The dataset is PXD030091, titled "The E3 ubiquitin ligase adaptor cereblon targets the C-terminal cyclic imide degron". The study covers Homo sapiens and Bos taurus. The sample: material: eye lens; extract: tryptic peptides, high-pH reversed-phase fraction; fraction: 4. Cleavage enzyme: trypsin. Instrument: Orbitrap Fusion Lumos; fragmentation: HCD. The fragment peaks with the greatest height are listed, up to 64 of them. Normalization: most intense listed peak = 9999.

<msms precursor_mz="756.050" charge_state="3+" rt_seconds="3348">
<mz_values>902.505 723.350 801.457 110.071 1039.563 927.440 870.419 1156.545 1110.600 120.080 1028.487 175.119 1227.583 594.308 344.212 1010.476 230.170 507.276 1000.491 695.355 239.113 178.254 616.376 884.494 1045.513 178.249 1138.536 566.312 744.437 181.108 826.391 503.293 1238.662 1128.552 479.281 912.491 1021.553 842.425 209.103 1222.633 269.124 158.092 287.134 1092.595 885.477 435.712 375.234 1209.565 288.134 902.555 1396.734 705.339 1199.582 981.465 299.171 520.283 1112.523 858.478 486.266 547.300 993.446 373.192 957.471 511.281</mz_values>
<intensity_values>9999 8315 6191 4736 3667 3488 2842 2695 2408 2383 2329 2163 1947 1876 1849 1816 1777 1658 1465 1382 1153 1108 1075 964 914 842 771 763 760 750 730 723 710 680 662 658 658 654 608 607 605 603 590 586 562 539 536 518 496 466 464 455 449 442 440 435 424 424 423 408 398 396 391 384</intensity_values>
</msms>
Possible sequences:
  (tmt)-NYSEFGTQAHTGQLQSIR (prob. 99%)
Monoisotopic mass: 2265.1341 Da; Explained intensity: 90%; Cleavages seen: 16 of 17; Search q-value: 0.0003; From protein: Beta-crystallin A2 (CRYBA2, P26444); Residues: 176-193; Organism: Bos taurus
Fragment matches: y1 at 175.119, y3 at 375.234, y4 at 503.293, y5 at 616.376, y6 at 744.437, y7 at 801.457, y8 at 902.505, y9 at 1039.563, y9 2+ at 520.283, y10 at 1110.600, y11 at 1238.662, y13 at 1396.734, b1 at 344.212, b2 at 507.276, b3 at 594.308, b4 at 723.350, b5 at 870.419, b6 at 927.440, b7 at 1028.487, b8 at 1156.545, b9 at 1227.583, y1-NH3 at 158.092, y4-NH3 at 486.266, y8-H2O at 884.494, y8-NH3 at 885.477, y9-H2O at 1021.553, y9-H2O 2+ at 511.281, y10-H2O at 1092.595, b4-H2O at 705.339, b7-H2O at 1010.476, b8-H2O at 1138.536, b9-H2O at 1209.565, b16-NH3 2+ at 981.465, a2 at 479.281, a3 at 566.312, a4 at 695.355, a5 at 842.425, a7 at 1000.491, a8 at 1128.552, a9 at 1199.582, internal AH-CO at 181.108, internal AH at 209.103, internal HT at 239.113, internal GTQ-H2O at 269.124, internal GTQ at 287.134, internal GQL at 299.171, imm H at 110.071, imm F at 120.080, intact tag at 230.170